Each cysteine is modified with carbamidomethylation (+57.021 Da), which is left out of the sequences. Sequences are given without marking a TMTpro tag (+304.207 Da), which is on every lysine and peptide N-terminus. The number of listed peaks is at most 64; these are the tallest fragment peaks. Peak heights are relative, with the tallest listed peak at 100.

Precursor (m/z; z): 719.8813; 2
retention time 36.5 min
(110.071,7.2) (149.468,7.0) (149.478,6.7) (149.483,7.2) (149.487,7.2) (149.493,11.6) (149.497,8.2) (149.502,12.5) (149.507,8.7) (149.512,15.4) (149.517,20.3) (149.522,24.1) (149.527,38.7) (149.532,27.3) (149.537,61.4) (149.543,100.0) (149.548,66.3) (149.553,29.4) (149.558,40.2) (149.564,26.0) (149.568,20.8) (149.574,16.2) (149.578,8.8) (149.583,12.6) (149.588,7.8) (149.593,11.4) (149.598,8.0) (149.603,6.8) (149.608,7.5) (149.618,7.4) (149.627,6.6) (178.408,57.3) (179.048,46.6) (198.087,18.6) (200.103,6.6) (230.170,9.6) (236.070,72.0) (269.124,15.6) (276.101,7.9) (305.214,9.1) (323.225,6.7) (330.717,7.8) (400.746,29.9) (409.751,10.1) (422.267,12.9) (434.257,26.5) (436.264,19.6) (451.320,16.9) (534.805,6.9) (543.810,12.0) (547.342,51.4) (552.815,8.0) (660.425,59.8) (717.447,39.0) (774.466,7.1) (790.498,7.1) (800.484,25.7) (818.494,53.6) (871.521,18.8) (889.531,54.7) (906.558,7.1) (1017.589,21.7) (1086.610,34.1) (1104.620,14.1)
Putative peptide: EILGTAQSVGC (high)
Modifications: only the fixed ones
Chemical formula: C54[13C]7H104N14[15N]2O21S
Calculated monoisotopic mass: 1437.7458 Da
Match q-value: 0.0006
Protein: Large ribosomal subunit protein uL11 (RPL12, P30050)
Organism: Homo sapiens
Precursor neutral mass: 1437.748 Da
Specificity: one end was not made by the enzyme
Ions assigned:
mz,ion
236.070,y2
660.425,b3
889.531,b6
818.494,b5
547.342,b2
179.048,y1
717.447,b4
1086.610,b8-H2O
434.257,b1
800.484,b5-H2O
1017.589,b7
871.521,b6-H2O
1104.620,b8
305.214,cleaved tag
790.498,a5

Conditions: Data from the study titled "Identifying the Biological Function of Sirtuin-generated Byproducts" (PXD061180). organism=Homo sapiens. Conditions of this sample: strain: HCT116; material: cell lysate; extract: soluble fraction after 48-58 °C heat gradient; multiplexed treatments: water control, O-acetyl-ADP-ribose, ADP-ribose, nicotinamide, NAD, AMP (1 mM each). Enzymatic digestion was performed using trypsin. The peptide ions were fragmented by HCD; the mass spectrometer was Orbitrap Fusion Lumos.